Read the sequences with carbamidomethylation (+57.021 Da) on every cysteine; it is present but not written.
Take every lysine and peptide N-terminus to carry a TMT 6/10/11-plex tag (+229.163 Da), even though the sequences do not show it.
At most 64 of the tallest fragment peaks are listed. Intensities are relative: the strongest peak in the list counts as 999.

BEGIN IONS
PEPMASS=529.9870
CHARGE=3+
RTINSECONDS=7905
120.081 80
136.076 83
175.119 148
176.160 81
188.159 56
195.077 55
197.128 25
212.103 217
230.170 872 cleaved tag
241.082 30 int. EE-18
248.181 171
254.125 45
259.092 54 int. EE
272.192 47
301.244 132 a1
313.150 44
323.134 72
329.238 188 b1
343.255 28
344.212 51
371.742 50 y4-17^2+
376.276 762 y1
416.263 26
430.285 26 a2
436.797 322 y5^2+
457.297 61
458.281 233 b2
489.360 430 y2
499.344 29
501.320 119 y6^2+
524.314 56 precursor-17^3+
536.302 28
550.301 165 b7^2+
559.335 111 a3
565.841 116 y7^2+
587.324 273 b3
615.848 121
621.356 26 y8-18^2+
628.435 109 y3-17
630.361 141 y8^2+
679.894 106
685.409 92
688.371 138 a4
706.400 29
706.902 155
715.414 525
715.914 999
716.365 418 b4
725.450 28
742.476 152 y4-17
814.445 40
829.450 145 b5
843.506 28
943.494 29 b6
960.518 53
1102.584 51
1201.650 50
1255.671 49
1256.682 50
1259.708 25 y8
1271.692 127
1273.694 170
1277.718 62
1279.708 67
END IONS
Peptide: VEEELNRLK
Probability: 99%
Mods: only the fixed ones | Theoretical neutral mass: 1586.9398 Da | Precursor mass error: -0.4 ppm | Intensity explained: 55% | Bond coverage: 8 of 8 | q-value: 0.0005 | From protein: Desmoplakin (DSP, P15924) | Protein positions: 1573-1581 | Species: Homo sapiens | Neutral mass: 1586.939 Da | Residues whose order the peaks leave open: none

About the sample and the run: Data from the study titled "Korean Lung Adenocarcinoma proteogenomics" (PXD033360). Source species: Homo sapiens. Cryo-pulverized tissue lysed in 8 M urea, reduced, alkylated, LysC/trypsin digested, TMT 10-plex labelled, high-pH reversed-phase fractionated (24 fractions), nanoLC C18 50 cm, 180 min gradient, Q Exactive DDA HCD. Experimental condition: material: lung tissue; clinical group: never-smoker lung adenocarcinoma without EGFR or ALK alteration; extract: tryptic peptides, high-pH reversed-phase fraction, global proteome; fraction: 12. The digesting enzyme was trypsin. MS instrument: Q Exactive | fragmentation: HCD.